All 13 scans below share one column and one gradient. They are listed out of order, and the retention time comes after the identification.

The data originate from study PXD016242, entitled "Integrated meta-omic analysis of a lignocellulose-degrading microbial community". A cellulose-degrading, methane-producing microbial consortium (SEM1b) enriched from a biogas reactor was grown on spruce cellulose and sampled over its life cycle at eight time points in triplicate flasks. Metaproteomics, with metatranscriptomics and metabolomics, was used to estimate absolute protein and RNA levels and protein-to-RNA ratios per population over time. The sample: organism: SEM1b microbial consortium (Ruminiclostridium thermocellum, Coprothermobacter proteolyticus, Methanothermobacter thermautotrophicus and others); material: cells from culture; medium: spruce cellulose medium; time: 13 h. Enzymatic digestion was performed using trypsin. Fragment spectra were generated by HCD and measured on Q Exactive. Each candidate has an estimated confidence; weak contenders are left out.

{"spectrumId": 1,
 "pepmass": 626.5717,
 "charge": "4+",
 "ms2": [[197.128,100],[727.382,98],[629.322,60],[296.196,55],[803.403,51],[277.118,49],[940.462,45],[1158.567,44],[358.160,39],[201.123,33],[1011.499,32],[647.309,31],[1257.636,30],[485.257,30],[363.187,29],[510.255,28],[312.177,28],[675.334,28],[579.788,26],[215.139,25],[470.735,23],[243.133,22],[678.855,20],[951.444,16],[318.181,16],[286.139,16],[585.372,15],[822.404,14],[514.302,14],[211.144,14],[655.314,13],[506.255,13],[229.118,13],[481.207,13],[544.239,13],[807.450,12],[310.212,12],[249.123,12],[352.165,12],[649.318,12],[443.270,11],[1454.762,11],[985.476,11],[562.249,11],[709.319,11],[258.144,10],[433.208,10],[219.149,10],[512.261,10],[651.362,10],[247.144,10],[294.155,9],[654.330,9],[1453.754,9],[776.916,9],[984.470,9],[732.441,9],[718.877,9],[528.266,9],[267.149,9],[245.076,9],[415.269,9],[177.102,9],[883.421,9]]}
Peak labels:
y3 +SEK	363.187
y4 +F	510.255
y5 +H	647.309
y7 +GV	803.403
y8 +H	940.462
y8++	470.735
y9 +A	1011.499
y9++	506.255
y10 +F	1158.567
y10++	579.788
y11 +V	1257.636
y11++	629.322
y12++ +V	678.855
y13 +P	1453.754
y13++	727.382
y13+++	485.257
y14++ +V	776.916
b2 +LE	243.133
b3 +D	358.160
b5 +IG	528.266
b6 +F	675.334
b7 +F	822.404
b8 +E	951.444
y2-H2O	258.144
a2	215.139
internal-VP	197.128
internal-DI-CO	201.123
internal-VF-CO	219.149
internal-DI	229.118
internal-ED	245.076
internal-VF	247.144
internal-FE-CO	249.123
internal-FE	277.118
internal-DIG	286.139
internal-HGV	294.155
internal-VPV	296.196
internal-IGF	318.181
internal-GFF	352.165
internal-DIGF	433.208
internal-GFFE	481.207
internal-PVVFA	514.302
internal-PVVFAH	651.362
y13 13C	1454.762
Shortlist:
- LEDIGFFEVPVVFAHGVHFSEK - 0.99
Elution time: 46.3 minutes

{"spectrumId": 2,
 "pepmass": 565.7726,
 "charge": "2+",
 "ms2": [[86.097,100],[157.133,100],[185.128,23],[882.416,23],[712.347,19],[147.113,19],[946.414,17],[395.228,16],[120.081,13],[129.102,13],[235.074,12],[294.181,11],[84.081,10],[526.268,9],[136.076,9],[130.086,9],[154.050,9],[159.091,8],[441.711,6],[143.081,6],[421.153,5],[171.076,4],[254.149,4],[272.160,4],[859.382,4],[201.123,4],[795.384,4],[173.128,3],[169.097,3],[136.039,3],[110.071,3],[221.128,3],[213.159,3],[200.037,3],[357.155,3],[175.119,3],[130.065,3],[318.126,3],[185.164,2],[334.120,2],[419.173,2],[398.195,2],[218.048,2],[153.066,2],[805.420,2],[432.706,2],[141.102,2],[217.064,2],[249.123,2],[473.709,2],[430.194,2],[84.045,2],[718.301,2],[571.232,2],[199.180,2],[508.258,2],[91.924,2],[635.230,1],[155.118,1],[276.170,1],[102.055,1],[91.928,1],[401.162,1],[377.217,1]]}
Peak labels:
y1 +K	147.113
y2 +F	294.181
y3 +T	395.228
y4 +M	526.268
y5 +W	712.347
y6 +M(ox)	859.382
y6++	430.194
y7 +S	946.414
y7++	473.709
b2 +AL	185.128
b3 +S	272.160
y1-H2O	129.102
y1-NH3	130.086
y2-H2O	276.170
y3-H2O	377.217
y4-H2O	508.258
y6-CH4SO	795.384
y6-CH4SO++	398.195
y7-CH4SO	882.416
y7-CH4SO++	441.711
b3-H2O	254.149
b6-H2O	718.301
a2	157.133
internal-LS-CO	173.128
internal-LS	201.123
internal-SM(ox)-H2O	217.064
internal-TF-CO	221.128
internal-SM(ox)	235.074
internal-TF	249.123
internal-WM	318.126
internal-M(ox)W	334.120
internal-WMT-H2O	401.162
internal-WMT	419.173
internal-SM(ox)W	421.153
K-NH3 immonium	84.081
L/I immonium	86.097
F immonium	120.081
W immonium	159.091
Shortlist:
- ALSM(ox)WMTFK - 0.99
Elution time: 29.6 minutes

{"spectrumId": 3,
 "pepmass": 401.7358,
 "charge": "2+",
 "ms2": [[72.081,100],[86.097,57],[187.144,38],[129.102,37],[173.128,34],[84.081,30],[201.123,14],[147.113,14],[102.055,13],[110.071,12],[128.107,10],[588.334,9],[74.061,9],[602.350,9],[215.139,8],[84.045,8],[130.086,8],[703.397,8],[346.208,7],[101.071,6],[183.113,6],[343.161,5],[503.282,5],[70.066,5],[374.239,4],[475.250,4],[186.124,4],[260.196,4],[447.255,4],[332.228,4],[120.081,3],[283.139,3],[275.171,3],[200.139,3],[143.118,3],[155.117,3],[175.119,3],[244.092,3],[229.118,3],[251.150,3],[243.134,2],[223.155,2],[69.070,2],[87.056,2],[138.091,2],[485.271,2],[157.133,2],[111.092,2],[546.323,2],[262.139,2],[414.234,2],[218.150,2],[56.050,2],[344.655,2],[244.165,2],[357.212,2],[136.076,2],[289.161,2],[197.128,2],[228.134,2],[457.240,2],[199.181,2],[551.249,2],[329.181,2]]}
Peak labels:
y1 +K	147.113
y2 +A	218.150
y3 +G	275.171
y4 +A	346.208
y5 +E	475.250
y6 +I	588.334
b2 +TL	215.139
y1-H2O	129.102
y1-NH3	130.086
y2-H2O	200.139
y2-NH3	201.123
y4-NH3	329.181
y5-H2O	457.240
b2-H2O	197.128
a1	74.061
a2	187.144
E-H2O immonium	84.045
K-NH3 immonium	84.081
L/I immonium	86.097
E immonium	102.055
Shortlist:
- TLIEAGAK - 0.99
Elution time: 12.5 minutes

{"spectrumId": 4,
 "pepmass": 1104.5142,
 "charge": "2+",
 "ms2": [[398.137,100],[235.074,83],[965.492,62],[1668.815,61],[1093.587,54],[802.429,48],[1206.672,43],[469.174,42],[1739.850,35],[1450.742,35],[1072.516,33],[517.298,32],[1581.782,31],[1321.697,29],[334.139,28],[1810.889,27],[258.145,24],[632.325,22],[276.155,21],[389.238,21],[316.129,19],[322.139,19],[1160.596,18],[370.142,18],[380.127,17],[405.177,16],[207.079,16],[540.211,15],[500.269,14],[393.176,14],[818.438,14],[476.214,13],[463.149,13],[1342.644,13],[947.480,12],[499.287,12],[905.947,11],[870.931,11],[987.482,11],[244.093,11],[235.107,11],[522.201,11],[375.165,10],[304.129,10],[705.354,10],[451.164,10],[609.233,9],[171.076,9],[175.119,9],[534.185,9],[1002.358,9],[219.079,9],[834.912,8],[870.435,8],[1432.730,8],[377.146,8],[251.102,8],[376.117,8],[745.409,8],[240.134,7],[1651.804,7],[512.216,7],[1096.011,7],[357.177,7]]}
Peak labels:
y2 +EK	276.155
y3 +L	389.238
y4 +Q	517.298
y5 +D	632.325
y6 +L	745.409
y7 +G	802.429
y8 +Y	965.492
y9 +K	1093.587
y10 +I	1206.672
y11 +D	1321.697
y12 +E	1450.742
y13 +M	1581.782
y14 +S	1668.815
y14++	834.912
y15 +A	1739.850
y15++	870.435
y16 +A	1810.889
y16++	905.947
y17++ +Y	987.482
b2 +M(ox)S	235.074
b3 +Y	398.137
b4 +A	469.174
b5 +A	540.211
b9	1002.358
y2-H2O	258.145
y4-H2O	499.287
y4-NH3	500.269
y8-H2O	947.480
y12-H2O	1432.730
b2-CH4SO	171.076
b3-CH4SO	334.139
b3-H2O	380.127
b4-CH4SO	405.177
b4-H2O	451.164
b5-CH4SO	476.214
b5-H2O	522.201
b6-H2O	609.233
a2	207.079
a3	370.142
a5	512.216
prec-CH4SO++	1072.516
internal-SM	219.079
internal-YA	235.107
internal-DQ	244.093
internal-SY	251.102
internal-SYA-H2O	304.129
internal-SYA	322.139
internal-LDQ	357.177
internal-MED	376.117
internal-SYAA	393.176
internal-SMED	463.149
y15++ 13C	870.931
Shortlist:
- M(ox)SYAASMEDIKYGLDQLEK - 0.99
Elution time: 34.4 minutes

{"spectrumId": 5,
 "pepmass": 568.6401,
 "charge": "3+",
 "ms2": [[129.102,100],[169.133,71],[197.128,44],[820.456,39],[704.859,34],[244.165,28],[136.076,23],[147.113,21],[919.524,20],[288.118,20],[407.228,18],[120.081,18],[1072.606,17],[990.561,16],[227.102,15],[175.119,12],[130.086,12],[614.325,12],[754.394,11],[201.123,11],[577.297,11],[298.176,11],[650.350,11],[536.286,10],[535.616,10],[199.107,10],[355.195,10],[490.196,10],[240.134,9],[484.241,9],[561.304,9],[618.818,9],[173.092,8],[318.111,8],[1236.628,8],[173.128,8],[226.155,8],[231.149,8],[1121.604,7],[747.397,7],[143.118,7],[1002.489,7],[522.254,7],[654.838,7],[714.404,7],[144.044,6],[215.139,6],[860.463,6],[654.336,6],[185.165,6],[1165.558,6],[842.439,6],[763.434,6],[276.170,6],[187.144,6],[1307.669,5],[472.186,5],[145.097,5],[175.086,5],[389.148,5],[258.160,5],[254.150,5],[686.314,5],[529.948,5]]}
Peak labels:
y1 +K	147.113
y2 +P	244.165
y3 +Y	407.228
y4 +D	522.254
y5 +K	650.350
y6 +L	763.434
y7 +G	820.456
y8 +V	919.524
y9 +A	990.561
y10 +M	1121.604
y10++	561.304
y11 +D	1236.628
y11++	618.818
y12 +A	1307.669
y12++	654.336
y13++ +T	704.859
y14++ +V	754.394
y15+++ +P	535.616
b2 +VP	197.128
y1-H2O	129.102
y1-NH3	130.086
y2-H2O	226.155
a2	169.133
internal-TA-CO	145.097
internal-TA	173.092
internal-VT-CO	173.128
internal-VT	201.123
internal-TAD	288.118
internal-PVT	298.176
internal-ADM	318.111
internal-ADMA	389.148
internal-PVTAD	484.241
Y immonium	136.076
y12++ 13C	654.838
Shortlist:
- VPVTADMAVGLKDYPK - 0.99
Elution time: 21.6 minutes

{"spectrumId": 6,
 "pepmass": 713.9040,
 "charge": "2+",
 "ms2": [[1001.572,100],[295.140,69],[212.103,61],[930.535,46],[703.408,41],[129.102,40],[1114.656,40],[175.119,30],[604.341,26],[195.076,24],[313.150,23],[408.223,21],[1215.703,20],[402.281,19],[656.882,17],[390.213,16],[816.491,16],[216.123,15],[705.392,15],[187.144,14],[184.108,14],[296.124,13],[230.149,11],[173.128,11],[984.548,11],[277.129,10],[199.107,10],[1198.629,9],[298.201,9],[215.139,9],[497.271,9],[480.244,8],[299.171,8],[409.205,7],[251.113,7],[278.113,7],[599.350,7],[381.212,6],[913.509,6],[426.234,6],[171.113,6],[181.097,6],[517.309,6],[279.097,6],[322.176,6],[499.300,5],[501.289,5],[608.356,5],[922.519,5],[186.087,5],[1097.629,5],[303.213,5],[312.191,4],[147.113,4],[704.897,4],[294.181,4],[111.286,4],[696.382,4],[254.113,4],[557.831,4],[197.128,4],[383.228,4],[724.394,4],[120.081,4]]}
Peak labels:
y1 +R	175.119
y2 +K	303.213
y3 +V	402.281
y4 +D	517.309
y5 +S	604.341
y6 +V	703.408
y7 +L	816.491
y8 +N	930.535
y9 +A	1001.572
y9++	501.289
y10 +I	1114.656
y10++	557.831
y11 +T	1215.703
y11++	608.356
y12++ +P	656.882
b2 +NP	212.103
b3 +T	313.150
b4 +I	426.234
b5 +A	497.271
b7 +NL	724.394
y4-H2O	499.300
y8-NH3	913.509
y9-NH3	984.548
y10-NH3	1097.629
y11-H2O++	599.350
b2-NH3	195.076
b3-H2O	295.140
b3-NH3	296.124
b4-H2O	408.223
b4-NH3	409.205
b5-NH3	480.244
a2	184.108
prec-H2O++	704.897
prec-NH3++	705.392
internal-PT-CO	171.113
internal-PT-H2O	181.097
internal-AN	186.087
internal-TI-CO	187.144
internal-TI-H2O	197.128
internal-PT	199.107
internal-TI	215.139
internal-PTI-H2O	294.181
internal-IAN	299.171
internal-PTI	312.191
internal-PTIA	383.228
Shortlist:
- NPTIANLVSDVKR - 0.99
Elution time: 20.8 minutes

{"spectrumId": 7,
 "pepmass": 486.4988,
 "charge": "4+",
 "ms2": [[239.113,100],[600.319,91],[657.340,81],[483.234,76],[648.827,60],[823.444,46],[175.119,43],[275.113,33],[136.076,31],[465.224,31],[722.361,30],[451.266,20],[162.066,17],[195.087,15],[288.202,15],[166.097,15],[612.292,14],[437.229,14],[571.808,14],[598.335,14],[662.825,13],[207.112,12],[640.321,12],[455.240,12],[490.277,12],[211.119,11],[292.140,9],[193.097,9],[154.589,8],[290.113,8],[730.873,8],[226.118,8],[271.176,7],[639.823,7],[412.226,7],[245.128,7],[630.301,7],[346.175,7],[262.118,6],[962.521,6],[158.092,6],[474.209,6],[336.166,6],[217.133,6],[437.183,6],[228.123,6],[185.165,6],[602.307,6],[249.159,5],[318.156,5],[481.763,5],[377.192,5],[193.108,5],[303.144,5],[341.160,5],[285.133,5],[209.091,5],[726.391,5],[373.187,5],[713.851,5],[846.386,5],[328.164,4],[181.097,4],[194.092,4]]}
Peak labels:
y1 +R	175.119
y2 +I	288.202
y3 +Y	451.266
y4 +F	598.335
y5 +Q	726.391
y6 +P	823.444
y6++	412.226
y7++ +R	490.277
y8++ +Y	571.808
y9++ +G	600.319
y10++ +N	657.340
y11++ +F	730.873
b2 +HT	239.113
b3 +P	336.166
b4 +F	483.234
b5 +F	630.301
y1-NH3	158.092
y2-NH3	271.176
y7-NH3	962.521
y7-NH3++	481.763
y10-NH3++	648.827
y11-NH3++	722.361
b3-H2O	318.156
b4-H2O	465.224
b5-H2O	612.292
b8-NH3++	474.209
a2	211.119
a4	455.240
a5	602.307
internal-PF-CO	217.133
internal-PQ	226.118
internal-PF	245.128
internal-FN	262.118
internal-TPF-H2O	328.164
internal-TPF	346.175
internal-PQF	373.187
internal-GYR	377.192
Y immonium	136.076
Shortlist:
- HTPFFNGYRPQFYIR - 0.99
Elution time: 23.5 minutes

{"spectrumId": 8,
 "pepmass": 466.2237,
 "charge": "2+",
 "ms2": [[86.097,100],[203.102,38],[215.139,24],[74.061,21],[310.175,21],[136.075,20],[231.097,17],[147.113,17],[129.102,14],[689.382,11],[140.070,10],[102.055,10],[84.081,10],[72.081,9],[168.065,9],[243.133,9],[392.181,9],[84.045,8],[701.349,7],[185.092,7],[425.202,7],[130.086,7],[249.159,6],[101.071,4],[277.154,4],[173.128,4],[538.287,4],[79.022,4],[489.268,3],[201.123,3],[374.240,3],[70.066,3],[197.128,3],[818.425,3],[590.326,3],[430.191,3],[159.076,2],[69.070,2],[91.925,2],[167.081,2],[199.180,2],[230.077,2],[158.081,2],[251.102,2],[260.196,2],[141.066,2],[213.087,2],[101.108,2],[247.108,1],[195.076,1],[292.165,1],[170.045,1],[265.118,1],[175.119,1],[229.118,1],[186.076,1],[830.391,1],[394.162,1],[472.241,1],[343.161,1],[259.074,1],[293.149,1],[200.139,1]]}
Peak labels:
y1 +K	147.113
y2 +Y	310.175
y3 +D	425.202
y4 +L	538.287
y5 +Y	701.349
y6 +E	830.391
b2 +TE	231.097
b3 +Y	394.162
y1-H2O	129.102
y1-NH3	130.086
y2-H2O	292.165
y2-NH3	293.149
b2-H2O	213.087
a1	74.061
a2	203.102
internal-LD-CO	201.123
internal-LD	229.118
internal-YL-CO	249.159
internal-YL	277.154
internal-YLD	392.181
E-H2O immonium	84.045
K-NH3 immonium	84.081
L/I immonium	86.097
K immonium	101.108
E immonium	102.055
Y immonium	136.075
Shortlist:
- TEYLDYK - 0.99
Elution time: 14.5 minutes

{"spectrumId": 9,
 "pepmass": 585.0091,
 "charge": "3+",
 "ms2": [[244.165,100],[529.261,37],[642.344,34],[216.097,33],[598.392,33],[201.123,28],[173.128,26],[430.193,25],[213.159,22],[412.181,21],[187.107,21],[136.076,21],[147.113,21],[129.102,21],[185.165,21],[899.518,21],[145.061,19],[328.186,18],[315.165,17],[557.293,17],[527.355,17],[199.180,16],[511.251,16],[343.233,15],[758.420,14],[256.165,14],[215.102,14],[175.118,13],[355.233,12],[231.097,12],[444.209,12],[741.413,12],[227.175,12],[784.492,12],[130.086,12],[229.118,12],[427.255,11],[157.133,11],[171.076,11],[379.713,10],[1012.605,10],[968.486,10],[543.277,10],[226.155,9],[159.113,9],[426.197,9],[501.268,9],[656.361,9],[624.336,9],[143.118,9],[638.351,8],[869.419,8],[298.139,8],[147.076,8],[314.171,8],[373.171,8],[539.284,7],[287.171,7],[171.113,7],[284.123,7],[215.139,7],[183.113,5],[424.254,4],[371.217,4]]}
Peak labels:
y1 +K	147.113
y2 +P	244.165
y3 +V	343.233
y5 +AL	527.355
y6 +A	598.392
y8 +SV	784.492
y9 +D	899.518
y10 +I	1012.605
b2 +SG	145.061
b3 +A	216.097
b4 +V	315.165
b5 +D	430.193
b6 +V	529.261
b7 +I	642.344
b8 +V	741.413
y1-H2O	129.102
y1-NH3	130.086
y2-H2O	226.155
b5-H2O	412.181
b6-H2O	511.251
b7-H2O	624.336
a4	287.171
a6	501.268
internal-AV-CO	143.118
internal-SV-CO	159.113
internal-AV	171.113
internal-VI-CO	185.165
internal-SV	187.107
internal-ID-CO	201.123
internal-VI	213.159
internal-VD	215.102
internal-ID	229.118
internal-AAL	256.165
internal-VDV	314.171
internal-DVI	328.186
internal-VAAL	355.233
internal-DSVA	373.171
internal-VDVI	427.255
Shortlist:
- SGAVDVIVIDSVAALVPK - 0.99
Elution time: 60.4 minutes

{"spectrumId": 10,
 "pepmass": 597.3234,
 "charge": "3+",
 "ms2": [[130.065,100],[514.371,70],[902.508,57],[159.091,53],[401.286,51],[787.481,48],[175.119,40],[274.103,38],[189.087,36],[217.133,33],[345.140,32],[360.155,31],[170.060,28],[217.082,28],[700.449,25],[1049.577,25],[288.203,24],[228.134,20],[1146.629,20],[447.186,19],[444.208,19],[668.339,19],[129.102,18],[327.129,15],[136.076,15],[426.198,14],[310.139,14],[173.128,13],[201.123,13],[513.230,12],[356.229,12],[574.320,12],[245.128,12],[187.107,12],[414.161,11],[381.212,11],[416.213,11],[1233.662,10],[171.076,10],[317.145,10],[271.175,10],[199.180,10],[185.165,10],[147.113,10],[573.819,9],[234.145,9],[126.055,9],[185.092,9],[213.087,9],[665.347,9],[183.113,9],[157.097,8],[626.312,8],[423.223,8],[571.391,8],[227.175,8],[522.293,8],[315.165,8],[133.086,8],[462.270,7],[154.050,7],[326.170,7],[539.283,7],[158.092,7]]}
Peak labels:
y1 +R	175.119
y2 +L	288.203
y3 +I	401.286
y4 +L	514.371
y5 +W	700.449
y6 +S	787.481
y7 +D	902.508
y8 +F	1049.577
y9 +P	1146.629
y9++	573.819
y10 +S	1233.662
b2 +SE	217.082
b3 +G	274.103
b4 +A	345.140
b5 +V	444.208
y1-NH3	158.092
y2-NH3	271.175
b4-H2O	327.129
b5-H2O	426.198
b6-H2O	539.283
b7-H2O	626.312
a2	189.087
a4	317.145
a5	416.213
internal-SP-CO	157.097
internal-LS-CO	173.128
internal-LS-H2O	183.113
internal-SP	185.092
internal-LI-CO	199.180
internal-LS	201.123
internal-PF-CO	217.133
internal-LI	227.175
internal-GAV	228.134
internal-PF	245.128
internal-PFD	360.155
internal-SPFD	447.186
W immonium	159.091
y9++ 13C	574.320
Shortlist:
- SEGAVLSPFDSWLILR - 0.99
Elution time: 58.3 minutes

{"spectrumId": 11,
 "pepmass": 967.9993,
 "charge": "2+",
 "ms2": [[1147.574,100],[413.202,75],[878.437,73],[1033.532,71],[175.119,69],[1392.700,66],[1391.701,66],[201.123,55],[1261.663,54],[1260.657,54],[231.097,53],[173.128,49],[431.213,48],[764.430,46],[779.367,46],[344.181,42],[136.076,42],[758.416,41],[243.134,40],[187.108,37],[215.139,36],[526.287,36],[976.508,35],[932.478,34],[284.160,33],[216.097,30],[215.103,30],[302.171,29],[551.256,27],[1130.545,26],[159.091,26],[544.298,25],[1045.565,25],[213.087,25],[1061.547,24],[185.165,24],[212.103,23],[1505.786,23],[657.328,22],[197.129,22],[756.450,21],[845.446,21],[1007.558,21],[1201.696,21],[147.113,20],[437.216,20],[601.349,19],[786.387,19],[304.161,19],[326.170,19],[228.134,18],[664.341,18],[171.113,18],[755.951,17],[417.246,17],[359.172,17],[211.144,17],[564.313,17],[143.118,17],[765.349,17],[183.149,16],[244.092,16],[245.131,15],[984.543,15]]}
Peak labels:
y1 +R	175.119
y2 +E	304.161
y3 +I	417.246
y4 +F	564.313
y6 +SI	764.430
y8 +PD	976.508
y9 +G	1033.532
y10 +N	1147.574
y11 +I	1260.657
y12 +M	1391.701
b2 +SI	201.123
b3 +T	302.171
b4 +E	431.213
b5 +I	544.298
y10-NH3	1130.545
b3-H2O	284.160
b4-H2O	413.202
b5-H2O	526.287
b6-H2O	657.328
a2	173.128
internal-IT-H2O	197.129
internal-PD	213.087
internal-IT	215.139
internal-IN	228.134
internal-TE	231.097
internal-EI	243.134
internal-IM	245.131
internal-ITE-H2O	326.170
internal-ITE	344.181
internal-MIN	359.172
y11 13C	1261.663
y12 13C	1392.700
Shortlist:
- SITEIMINGPDSIFIER - 0.99
Elution time: 49.2 minutes

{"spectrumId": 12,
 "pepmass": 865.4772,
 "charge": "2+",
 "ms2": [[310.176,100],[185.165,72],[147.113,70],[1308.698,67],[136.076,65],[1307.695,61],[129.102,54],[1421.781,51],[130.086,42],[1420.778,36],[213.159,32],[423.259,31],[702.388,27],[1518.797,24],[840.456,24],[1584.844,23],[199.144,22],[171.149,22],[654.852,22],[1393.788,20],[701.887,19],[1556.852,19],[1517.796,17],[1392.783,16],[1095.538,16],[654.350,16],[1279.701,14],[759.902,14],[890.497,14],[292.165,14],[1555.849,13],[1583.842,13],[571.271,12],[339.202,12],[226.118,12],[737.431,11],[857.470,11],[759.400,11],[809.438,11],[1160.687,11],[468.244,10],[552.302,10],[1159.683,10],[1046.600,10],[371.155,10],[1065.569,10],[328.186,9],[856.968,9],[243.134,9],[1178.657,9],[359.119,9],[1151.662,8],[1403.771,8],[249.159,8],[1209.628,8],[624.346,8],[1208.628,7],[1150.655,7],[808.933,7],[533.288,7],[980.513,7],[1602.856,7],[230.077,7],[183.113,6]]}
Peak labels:
y1 +K	147.113
y2 +Y	310.176
y3 +L	423.259
y4 +E	552.302
y7 +PQL	890.497
y8 +R	1046.600
y9 +I	1159.683
y11++ +NE	701.887
y12 +D	1517.796
y12++	759.400
y13++ +V	808.933
b2 +LV	213.159
b3 +D	328.186
b5 +NE	571.271
b7 +IR	840.456
b9 +PQ	1065.569
b9++	533.288
b10 +L	1178.657
b11 +E	1307.695
b11++	654.350
b12 +L	1420.778
b13 +Y	1583.842
y1-H2O	129.102
y1-NH3	130.086
y2-H2O	292.165
a2	185.165
a10	1150.655
a11	1279.701
a12	1392.783
a13	1555.849
prec-NH3++	856.968
internal-PQ	226.118
internal-DN	230.077
internal-EI	243.134
internal-PQL	339.202
internal-DNE	359.119
internal-PQLE	468.244
Y immonium	136.076
b11++ 13C	654.852
y11++ 13C	702.388
y12++ 13C	759.902
y13++ 13C	809.438
prec-NH3++ 13C	857.470
a10 13C	1151.662
y9 13C	1160.687
b11 13C	1308.698
a12 13C	1393.788
b12 13C	1421.781
y12 13C	1518.797
a13 13C	1556.852
b13 13C	1584.844
Shortlist:
- LVDNEIRPQLELYK - 0.99
Elution time: 22.7 minutes

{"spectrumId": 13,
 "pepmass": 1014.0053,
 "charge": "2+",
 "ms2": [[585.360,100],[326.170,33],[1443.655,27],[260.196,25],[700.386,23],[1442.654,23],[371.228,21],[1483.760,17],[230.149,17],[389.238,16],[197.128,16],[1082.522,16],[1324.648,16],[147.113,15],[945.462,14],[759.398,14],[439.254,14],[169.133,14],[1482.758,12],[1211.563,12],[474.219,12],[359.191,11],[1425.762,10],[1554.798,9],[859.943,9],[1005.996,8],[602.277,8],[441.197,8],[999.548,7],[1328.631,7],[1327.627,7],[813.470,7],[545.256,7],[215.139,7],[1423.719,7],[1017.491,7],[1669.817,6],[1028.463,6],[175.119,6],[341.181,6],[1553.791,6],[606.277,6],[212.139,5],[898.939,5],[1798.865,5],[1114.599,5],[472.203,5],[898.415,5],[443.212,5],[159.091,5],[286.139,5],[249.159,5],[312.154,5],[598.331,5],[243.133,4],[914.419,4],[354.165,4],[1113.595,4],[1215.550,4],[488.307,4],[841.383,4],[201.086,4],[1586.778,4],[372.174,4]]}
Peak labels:
y1 +K	147.113
y2 +L	260.196
y3 +E	389.238
y4 +V	488.307
y5 +P	585.360
y6 +D	700.386
y7 +I	813.470
y8 +W	999.548
y9 +N	1113.595
y13	1482.758
y14 +A	1553.791
b2 +TK	230.149
b3 +E	359.191
b4 +D	474.219
b5 +A	545.256
b6 +G	602.277
b9 +PTN	914.419
b10 +N	1028.463
b12 +WI	1327.627
b13 +D	1442.654
y3-H2O	371.228
b2-H2O	212.139
b3-H2O	341.181
internal-PV-CO	169.133
internal-PV	197.128
internal-DPV	312.154
internal-IDP	326.170
internal-PVEL	439.254
internal-DPVE	441.197
W immonium	159.091
y9 13C	1114.599
b12 13C	1328.631
b13 13C	1443.655
y13 13C	1483.760
y14 13C	1554.798
Shortlist:
- TKEDAGPTNNWIDPVELK - 0.99
Probable co-eluting peptide: ELEAYVLEHGEPEITSGR, charge 2, m/z 1015.00; its peaks: y1 175.119, b2 243.133, b3 372.174, b4 443.212, b5 606.277, y7 759.398, y9 945.462, y10 1082.522, y11 1211.563, y12 1324.648, y13 1423.719, y14 1586.778
Elution time: 25.2 minutes